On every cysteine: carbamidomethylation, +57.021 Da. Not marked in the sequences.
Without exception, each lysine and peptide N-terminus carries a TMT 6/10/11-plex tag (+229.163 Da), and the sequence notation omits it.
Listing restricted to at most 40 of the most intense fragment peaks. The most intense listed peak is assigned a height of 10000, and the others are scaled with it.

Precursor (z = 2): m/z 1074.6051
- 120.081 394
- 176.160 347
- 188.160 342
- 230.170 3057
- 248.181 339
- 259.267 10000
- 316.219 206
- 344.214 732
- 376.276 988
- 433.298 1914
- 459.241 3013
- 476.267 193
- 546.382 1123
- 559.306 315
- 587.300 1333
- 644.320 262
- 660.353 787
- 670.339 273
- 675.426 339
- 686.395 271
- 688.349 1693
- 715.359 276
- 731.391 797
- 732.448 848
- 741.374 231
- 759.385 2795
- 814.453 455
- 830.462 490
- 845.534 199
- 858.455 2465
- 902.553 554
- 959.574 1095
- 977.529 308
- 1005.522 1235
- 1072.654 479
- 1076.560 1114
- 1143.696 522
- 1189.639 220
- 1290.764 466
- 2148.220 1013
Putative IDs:
- NDQTAVFALGGLGEIGK [almost certain, 99%]
Mods: only the fixed ones
Calculated monoisotopic mass: 2147.1992 Da
Intensity explained: 71%
Backbone bonds with an ion: 16 of 16
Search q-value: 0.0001
Source protein: Ribonuclease J1 (rnjA, Q45493)
Measured neutral mass: 2147.196 Da
Order not fixed by the main ion series: none
Peaks accounted for: whole tag 230.170, b(2) 459.241, b(5) 759.385, b(6) 858.455, y(2) 433.298, b(4) 688.349, b(3) 587.300, b(7) 1005.522, y(3) 546.382, b(8) 1076.560, y(8) 959.574, precursor 2148.220, y(1) 376.276, y(5) 732.448, a(5) 731.391, a(4) 660.353, b(1) 344.214, y(7) 902.553, y(10) 1143.696, a(6) 830.462, y(9) 1072.654, y(11) 1290.764, F immonium 120.081, y(4) 675.426, a(3) 559.306, a(7) 977.529, b(4)-H2O 670.339, b(5)-H2O 741.374, b(9) 1189.639, a(1) 316.219, y(6) 845.534

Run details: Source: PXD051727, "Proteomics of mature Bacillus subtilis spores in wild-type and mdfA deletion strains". The sample analysed here came from Bacillus subtilis PY79. Recorded for this sample: strain: PY79; material: mature spores; extract: high pH reversed-phase peptide fraction; fraction: 5. Proteins were digested with trypsin. The instrument in this experiment was Orbitrap Fusion.